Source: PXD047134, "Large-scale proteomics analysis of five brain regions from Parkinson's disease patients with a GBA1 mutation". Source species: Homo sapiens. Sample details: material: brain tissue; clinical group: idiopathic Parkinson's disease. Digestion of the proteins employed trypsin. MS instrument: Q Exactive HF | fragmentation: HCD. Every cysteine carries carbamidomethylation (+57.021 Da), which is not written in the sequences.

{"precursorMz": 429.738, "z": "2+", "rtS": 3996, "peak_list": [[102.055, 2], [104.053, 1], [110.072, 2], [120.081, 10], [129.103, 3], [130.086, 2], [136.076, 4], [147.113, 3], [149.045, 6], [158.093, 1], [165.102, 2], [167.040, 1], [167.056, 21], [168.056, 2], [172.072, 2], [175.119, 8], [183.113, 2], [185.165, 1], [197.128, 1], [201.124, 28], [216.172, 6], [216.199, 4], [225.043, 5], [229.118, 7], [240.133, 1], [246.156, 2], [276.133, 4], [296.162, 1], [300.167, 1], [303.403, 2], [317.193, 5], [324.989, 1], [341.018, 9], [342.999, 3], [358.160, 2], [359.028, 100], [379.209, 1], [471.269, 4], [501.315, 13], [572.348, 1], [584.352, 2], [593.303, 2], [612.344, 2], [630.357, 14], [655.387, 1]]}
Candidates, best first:
  DLEAIAAR, confident
Modifications: none; Monoisotopic mass: 857.4607 Da; Share of listed intensity explained: 28%; Backbone bonds with an ion: 5 of 7; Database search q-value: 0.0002; Protein match: Spectrin beta chain, non-erythrocytic 2 (SPTBN2, O15020); Location: 1007-1014; Neutral mass: 857.461 Da; Order not fixed by the main ion series: D1-L2, A4-I5
Peaks accounted for: y(1) = 175.119 | y(2) = 246.156 | y(3) = 317.193 | y(5) = 501.315 | y(6) = 630.357 | b(2) = 229.118 | b(3) = 358.160 | y(1)-17 = 158.093 | y(3)-17 = 300.167 | y(6)-18 = 612.344 | a(2) = 201.124 | imm E = 102.055